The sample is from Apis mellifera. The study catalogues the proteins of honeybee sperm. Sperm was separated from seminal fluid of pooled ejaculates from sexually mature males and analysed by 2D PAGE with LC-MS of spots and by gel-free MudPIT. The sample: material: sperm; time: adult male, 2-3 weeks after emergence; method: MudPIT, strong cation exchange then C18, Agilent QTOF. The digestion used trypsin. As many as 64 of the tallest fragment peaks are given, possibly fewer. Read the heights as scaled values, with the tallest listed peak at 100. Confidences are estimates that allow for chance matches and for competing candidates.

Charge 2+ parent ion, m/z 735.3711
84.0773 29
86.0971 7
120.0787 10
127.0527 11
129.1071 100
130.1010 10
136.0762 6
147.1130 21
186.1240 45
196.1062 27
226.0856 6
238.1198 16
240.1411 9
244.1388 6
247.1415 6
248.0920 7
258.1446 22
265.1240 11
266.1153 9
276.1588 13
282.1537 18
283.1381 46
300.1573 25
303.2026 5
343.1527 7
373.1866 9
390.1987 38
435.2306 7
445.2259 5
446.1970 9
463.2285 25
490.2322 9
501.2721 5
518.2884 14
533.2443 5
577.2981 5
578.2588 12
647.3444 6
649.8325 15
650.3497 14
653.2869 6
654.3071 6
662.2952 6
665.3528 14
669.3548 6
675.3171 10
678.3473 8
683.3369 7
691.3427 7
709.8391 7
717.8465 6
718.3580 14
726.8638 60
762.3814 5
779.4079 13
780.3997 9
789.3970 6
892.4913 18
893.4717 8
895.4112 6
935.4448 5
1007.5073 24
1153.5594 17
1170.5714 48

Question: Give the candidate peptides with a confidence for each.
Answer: NGKYDLNFKNEK
Probability correct: 0.99
Close rivals: none close

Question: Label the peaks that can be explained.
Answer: {"86.0971": "Imm-L/I", "120.0787": "Imm-F", "136.0762": "Imm-Y", "147.1130": "y1", "186.1240": "internal GK", "258.1446": "y2-H2O", "276.1588": "y2", "282.1537": "b3-H2O", "283.1381": "b3-NH3", "300.1573": "b3", "373.1866": "y3-NH3", "390.1987": "y3", "435.2306": "a4", "445.2259": "b4-H2O", "446.1970": "b4-NH3", "463.2285": "b4", "490.2322": "internal DLNF", "501.2721": "y4-NH3", "518.2884": "y4", "577.2981": "y9-NH3(2+)", "578.2588": "b5", "647.3444": "y5-H2O", "649.8325": "y10(2+)", "662.2952": "b11(2+)", "665.3528": "y5", "669.3548": "y11-H2O(2+)", "678.3473": "y11(2+)", "691.3427": "b6", "726.8638": "prec-NH3(2+)", "762.3814": "y6-NH3", "779.4079": "y6", "780.3997": "y6+i", "892.4913": "y7", "935.4448": "b8-NH3", "1007.5073": "y8", "1153.5594": "y9-NH3", "1170.5714": "y9"}

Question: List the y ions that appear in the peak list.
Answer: y1, y2, y3, y4, y5, y6, y7, y8, y9, y10 and y11.

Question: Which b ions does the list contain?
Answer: b3, b4, b5, b6 and b11.

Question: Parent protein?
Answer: Enolase (LOC552678, A0A7M7SRI2), residues 255 to 266.